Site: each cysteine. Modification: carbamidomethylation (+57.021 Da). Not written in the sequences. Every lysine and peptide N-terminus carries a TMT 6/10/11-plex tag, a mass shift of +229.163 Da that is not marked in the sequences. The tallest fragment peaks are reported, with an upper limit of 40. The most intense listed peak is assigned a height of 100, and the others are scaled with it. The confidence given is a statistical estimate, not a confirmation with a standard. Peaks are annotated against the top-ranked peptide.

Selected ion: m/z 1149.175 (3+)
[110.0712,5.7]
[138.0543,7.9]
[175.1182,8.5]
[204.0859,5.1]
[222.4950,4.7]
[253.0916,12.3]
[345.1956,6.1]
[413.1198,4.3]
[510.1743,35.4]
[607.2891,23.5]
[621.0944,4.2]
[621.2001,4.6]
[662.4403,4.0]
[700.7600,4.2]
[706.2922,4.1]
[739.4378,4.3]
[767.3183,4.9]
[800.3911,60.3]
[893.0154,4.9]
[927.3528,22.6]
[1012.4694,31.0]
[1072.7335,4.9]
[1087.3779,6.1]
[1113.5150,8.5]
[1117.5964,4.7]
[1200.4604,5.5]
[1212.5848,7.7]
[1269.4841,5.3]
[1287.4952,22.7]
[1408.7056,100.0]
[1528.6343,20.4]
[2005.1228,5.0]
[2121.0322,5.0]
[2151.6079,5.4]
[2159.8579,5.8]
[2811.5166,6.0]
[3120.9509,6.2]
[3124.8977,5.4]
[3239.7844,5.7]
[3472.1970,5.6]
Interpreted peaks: 1408.7056 y12; 800.3911 y6; 510.1743 internal-PCHD; 1012.4694 y8; 607.2891 b3; 1287.4952 b8; 927.3528 b5; 1528.6343 b10; 253.0916 internal-HD; 1113.5150 y9; 175.1182 y1; 1212.5848 y10; 345.1956 b1; 1087.3779 b6; 110.0712 H immonium; 1200.4604 b7; 1269.4841 b8-H2O; 767.3183 b4; 413.1198 internal-CHD; 706.2922 internal-PCHDPV
Peptide: DFDCCCLSLQPCHDPVVTPDGYLYER, 99%
Formula: C145[13C]4H222N37[15N]O48S4
Calculated monoisotopic mass: 3444.5086 Da
Matched intensity: 79%
Cleavages seen: 14 of 25
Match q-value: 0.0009
Source protein: Nitric oxide synthase-interacting protein (NOSIP, Q9Y314)
Position in protein: 42-67
Precursor neutral mass: 3444.503 Da

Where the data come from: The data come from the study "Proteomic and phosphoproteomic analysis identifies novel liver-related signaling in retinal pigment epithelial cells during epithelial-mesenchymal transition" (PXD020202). The biological source of the sample is Homo sapiens. Experimental condition: strain: hiPSC-derived retinal pigment epithelium (from IMR-90 fibroblast iPSCs); material: cells. Peptides were generated by digestion with trypsin. Acquisition was done on Q Exactive. Fragment m/z values are singly charged equivalents where a charge could be assigned, and as recorded otherwise.